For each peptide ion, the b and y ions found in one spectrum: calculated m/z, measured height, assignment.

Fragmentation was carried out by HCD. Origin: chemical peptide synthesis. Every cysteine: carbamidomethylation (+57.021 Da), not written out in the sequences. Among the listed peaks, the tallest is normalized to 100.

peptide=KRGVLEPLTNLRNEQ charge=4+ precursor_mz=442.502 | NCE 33
[
147.076;16 y1
277.692;7 b5 2+
285.203;2 b2
342.214;36 b6 2+
390.740;100 b7 2+
441.293;5 b4
447.282;33 b8 2+
497.806;7 b9 2+
497.963;2 b13 3+
540.978;2 b14 3+
546.263;6 y4
554.377;9 b5
554.827;6 b10 2+
659.347;4 y5
683.420;48 b6
746.441;3 b13 2+
773.390;3 y6
874.438;1 y7
893.557;3 b8
]

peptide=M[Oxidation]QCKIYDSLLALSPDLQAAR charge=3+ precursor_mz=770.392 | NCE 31
[
175.119;12 y1
276.101;4 b2
317.193;4 y3
385.711;11 y7 2+
429.227;5 y8 2+
436.132;3 b3
445.252;2 y4
478.204;2 b7 2+
521.720;16 b8 2+
558.336;29 y5
578.262;13 b9 2+
634.804;9 b10 2+
670.323;4 b11 2+
673.363;8 y6
677.311;7 b5
770.416;100 y7
857.448;61 y8
955.401;3 b7
970.532;31 y9
1041.569;27 y10
1154.653;8 y11
]

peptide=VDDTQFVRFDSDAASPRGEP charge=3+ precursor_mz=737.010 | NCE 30
[
116.071;21 y1
215.103;50 b2
321.664;4 y6 2+
330.130;26 b3
431.177;15 b4
555.289;39 y5
559.236;7 b5
642.321;59 y6
702.829;41 y13 2+
706.304;5 b6
713.358;58 y7
752.363;46 y14 2+
784.395;45 y8
825.897;100 y15 2+
889.926;55 y16 2+
899.422;15 y9
940.450;47 y17 2+
961.474;6 b8
986.454;22 y10
997.964;85 y18 2+
1047.480;23 b19 2+
1055.477;77 y19 2+
1101.481;5 y11
1223.569;7 b10
]

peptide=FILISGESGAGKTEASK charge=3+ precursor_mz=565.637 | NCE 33
[
147.113;49 y1
234.145;13 y2
261.160;60 b2
305.182;8 y3
374.244;14 b3
468.243;12 y10 2+
561.275;16 y12 2+
604.791;100 y13 2+
661.333;43 y14 2+
717.875;45 y15 2+
720.389;16 y7
848.447;19 y9
935.479;26 y10
1208.575;26 y13
]

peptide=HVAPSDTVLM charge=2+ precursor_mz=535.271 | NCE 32
[
150.058;50 y1
237.135;23 b2
263.142;65 y2
308.172;27 b3
354.669;8 b7 2+
607.283;25 b6
708.331;100 b7
807.400;92 b8
920.484;14 b9
]

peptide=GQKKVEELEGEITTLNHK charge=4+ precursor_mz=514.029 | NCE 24
[
147.113;16 y1
186.087;6 b2
256.153;3 y4 2+
284.172;2 y2
306.677;16 y5 2+
357.201;32 y6 2+
398.215;11 y3
413.743;14 y7 2+
418.894;3 y11 3+
442.277;2 b4
447.573;4 b12 3+
456.761;4 b8 2+
478.264;4 y8 2+
481.256;16 b13 3+
506.775;10 y9 2+
511.299;28 y4
521.282;13 b9 2+
549.793;16 b10 2+
571.296;10 y10 2+
580.644;4 y15 3+
612.346;43 y5
614.314;100 b11 2+
623.342;25 y16 3+
627.838;6 y11 2+
670.388;3 b6
670.856;57 b12 2+
692.359;3 y12 2+
713.394;38 y6
721.380;12 b13 2+
]

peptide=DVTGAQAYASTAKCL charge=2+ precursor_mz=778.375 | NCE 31
[
132.102;3 y1
215.103;92 b2
292.133;100 y2
316.150;37 b3
373.172;27 b4
420.228;72 y3
444.209;48 b5
491.265;37 y4
556.774;3 y10 2+
572.267;20 b6
592.312;35 y5
643.305;37 b7
671.327;18 y13 2+
679.344;71 y6
750.381;72 y7
806.368;11 b8
877.405;13 b9
913.445;92 y8
964.437;9 b10
984.482;82 y9
1112.541;49 y10
1183.578;17 y11
1240.599;49 y12
1341.647;30 y13
]

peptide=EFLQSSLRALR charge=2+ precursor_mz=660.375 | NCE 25
[
175.119;64 y1
277.118;13 b2
359.240;9 y3
390.202;9 b3
465.778;7 y8 2+
522.320;11 y9 2+
595.854;100 y10 2+
802.489;9 y7
930.548;8 y8
1145.631;41 b10
]

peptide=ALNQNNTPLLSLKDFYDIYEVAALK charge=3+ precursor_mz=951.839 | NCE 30
[
147.113;18 y1
185.128;46 b2
260.197;17 y2
299.171;39 b3
331.234;18 y3
402.271;38 y4
501.340;10 y5
541.273;10 b5
630.382;15 y6
756.363;14 b7
787.909;18 y13 2+
793.445;36 y7
887.967;17 y15 2+
1021.556;45 y9
1049.577;100 y18 2+
1100.101;30 y19 2+
1157.122;16 y20 2+
1184.620;27 y10
1214.144;42 y21 2+
1278.173;12 y22 2+
1331.688;11 y11
1446.715;43 y12
]

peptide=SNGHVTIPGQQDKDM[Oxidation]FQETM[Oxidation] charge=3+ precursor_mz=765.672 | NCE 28
[
166.053;100 y1
267.101;100 y2
396.163;20 b4
403.711;2 b8 2+
495.231;29 b5
524.202;6 y4
560.281;3 b11 2+
596.279;27 b6
617.794;2 b12 2+
652.760;3 y10 2+
671.271;5 y5
709.363;100 b7
739.355;8 b14 2+
793.827;11 y13 2+
806.416;2 b8
812.873;19 b15 2+
863.437;7 b9
886.407;17 b16 2+
950.427;27 y16 2+
950.436;27 b17 2+
991.496;9 b10
1014.958;29 b18 2+
1061.428;3 y8
1065.481;11 b19 2+
1119.554;3 b11
1176.455;5 y9
1234.581;4 b12
1304.513;3 y10
]

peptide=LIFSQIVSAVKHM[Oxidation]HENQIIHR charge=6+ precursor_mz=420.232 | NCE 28
[
175.119;46 y1
227.175;59 b2
312.178;51 y2
374.244;20 b3
425.262;72 y3
486.918;14 y11 3+
519.940;33 y12 3+
523.778;14 y8 2+
538.346;26 y4
543.619;27 y13 3+
572.630;100 y14 3+
589.334;15 b5
597.296;13 y9 2+
605.653;14 y15 3+
665.825;29 y10 2+
729.873;20 y11 2+
779.407;12 y12 2+
780.448;23 y6
]

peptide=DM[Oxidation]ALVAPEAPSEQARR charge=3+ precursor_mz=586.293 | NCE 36
[
175.119;30 y1
263.070;81 b2
334.107;69 b3
422.225;18 y7 2+
447.191;7 b4
457.744;58 y8 2+
570.791;100 y10 2+
606.310;93 y11 2+
655.844;83 y12 2+
712.386;32 y13 2+
747.905;52 y14 2+
843.443;13 y7
914.480;12 y8
1140.576;7 y10
]

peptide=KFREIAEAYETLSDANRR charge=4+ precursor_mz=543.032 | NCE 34
[
175.119;20 y1
258.654;47 y4 2+
281.161;4 b4 2+
316.167;2 y5 2+
331.220;2 y2
337.703;4 b5 2+
359.683;11 y6 2+
373.221;9 b6 2+
408.870;3 y10 3+
416.225;18 y7 2+
437.743;17 b7 2+
466.749;89 y8 2+
473.261;19 b8 2+
516.300;14 y4
531.270;100 y9 2+
554.793;4 b9 2+
561.314;4 b4
612.802;94 y10 2+
619.314;4 b10 2+
631.985;8 y16 3+
648.321;72 y11 2+
669.838;2 b11 2+
674.398;6 b5
681.008;62 y17 3+
712.842;39 y12 2+
718.359;4 y6
745.436;10 b6
748.360;15 y13 2+
874.478;13 b7
945.515;12 b8
1108.579;2 b9
]